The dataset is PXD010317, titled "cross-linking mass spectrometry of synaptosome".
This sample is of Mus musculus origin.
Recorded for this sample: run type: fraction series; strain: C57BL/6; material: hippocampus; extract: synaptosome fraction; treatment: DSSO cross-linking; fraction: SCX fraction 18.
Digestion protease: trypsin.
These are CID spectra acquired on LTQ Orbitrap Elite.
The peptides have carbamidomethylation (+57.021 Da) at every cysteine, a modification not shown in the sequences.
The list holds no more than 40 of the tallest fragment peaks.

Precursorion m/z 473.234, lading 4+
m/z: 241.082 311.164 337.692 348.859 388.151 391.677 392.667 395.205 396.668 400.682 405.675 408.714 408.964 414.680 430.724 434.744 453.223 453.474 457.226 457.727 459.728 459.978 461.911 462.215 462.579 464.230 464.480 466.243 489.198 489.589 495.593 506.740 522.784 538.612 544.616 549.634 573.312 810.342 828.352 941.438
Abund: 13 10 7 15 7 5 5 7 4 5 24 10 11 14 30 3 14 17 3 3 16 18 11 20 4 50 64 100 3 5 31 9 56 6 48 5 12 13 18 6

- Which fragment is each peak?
  337.69,y5++
395.21,y6++
430.72,y7++
466.24,y8++
311.16,y8+++
522.78,y9++
348.86,y9+++
573.31,y10++
461.91,y12+++
495.59,y13+++
544.62,y14+++
408.71,y14++++
457.73,y8-NH3++
241.08,b2-H2O
388.15,b3-H2O
489.20,b4-H2O
828.35,b7-H2O
414.68,b7-H2O++
941.44,b8-H2O
506.74,b9-H2O++
408.96,y14++++ 13C

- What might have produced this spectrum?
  {"EEFTHTTLAADVM(+15.99)RPR": "99%"}